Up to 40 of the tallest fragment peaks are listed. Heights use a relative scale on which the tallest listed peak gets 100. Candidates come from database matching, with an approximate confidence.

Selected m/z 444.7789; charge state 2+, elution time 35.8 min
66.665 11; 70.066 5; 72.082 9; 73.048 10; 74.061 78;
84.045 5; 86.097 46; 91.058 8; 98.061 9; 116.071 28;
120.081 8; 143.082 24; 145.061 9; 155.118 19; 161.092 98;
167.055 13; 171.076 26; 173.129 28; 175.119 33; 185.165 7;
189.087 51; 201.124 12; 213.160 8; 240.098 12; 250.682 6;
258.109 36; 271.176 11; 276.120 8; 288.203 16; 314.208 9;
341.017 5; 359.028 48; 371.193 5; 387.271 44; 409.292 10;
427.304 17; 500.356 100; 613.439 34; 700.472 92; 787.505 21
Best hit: TSSILVLR, probability 99%
Cleavages seen: 7 of 7
Source protein: Cyclic nucleotide-binding domain protein (MXAN_6249, Q1CYZ5)
Residues: 393-400
Species: Myxococcus xanthus
Neutral mass: 887.543 Da
Identified fragments:
72.08: imm V
74.06: a1
86.10: imm L/I
161.09: a2
171.08: b2-18
173.13: int(SI-28)
175.12: y1
185.17: int(LV-28)
189.09: b2
201.12: int(SI)
213.16: int(LV)
250.68: y4(2+)
258.11: b3-18
271.18: y2-17
276.12: b3
288.20: y2
314.21: int(SIL)
371.19: b4-18
387.27: y3
500.36: y4
613.44: y5
700.47: y6
787.51: y7

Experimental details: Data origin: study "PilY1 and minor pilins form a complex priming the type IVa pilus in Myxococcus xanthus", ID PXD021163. The biological material was derived from Myxococcus xanthus DK 1622. Proteins were digested with trypsin. Acquired on Q Exactive.